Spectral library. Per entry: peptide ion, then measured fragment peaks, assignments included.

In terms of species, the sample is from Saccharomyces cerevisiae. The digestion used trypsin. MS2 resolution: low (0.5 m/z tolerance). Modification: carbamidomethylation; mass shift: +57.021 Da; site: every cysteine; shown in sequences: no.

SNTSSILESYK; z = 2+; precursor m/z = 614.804
BEGIN PEAKS
    284.15 101
    295.20 106
    300.18 110
    301.19 137
    303.17 151 b3
    304.17 121
    355.17 171
    369.74 114
    371.24 114
    375.22 136
    383.74 360
    386.22 100
    388.16 101
    397.25 260 y3
    398.25 100 y3 isotope
    419.25 999
    425.28 209
    442.21 102
    468.78 141
    468.79 339
    469.29 299
    477.24 97 b5
    484.29 101
    485.29 101
    494.79 100
    496.30 311
    505.81 104
    514.31 114 y9^2
    526.29 373 y4
    527.29 177 y4 isotope
    536.28 101
    536.32 100
    545.31 116
    548.33 129
    550.32 251
    550.82 218
    565.84 117
    587.35 155
    589.83 101
    592.80 120
    593.36 136
    597.34 238
    601.36 128
    605.84 235 prec-H2O^2
    606.34 741
    607.33 105
    609.01 112
    639.37 458 y5
    640.38 174 y5 isotope
    658.41 264
    660.31 108
    679.93 112
    703.42 117 b7
    773.29 118
    806.41 125
    832.34 120
    839.49 308 y7
    841.49 205
    884.46 155
    926.52 329 y8
    936.54 108
    952.46 121
    999.54 118
    1027.58 147 y9
END PEAKS
How sure: 99%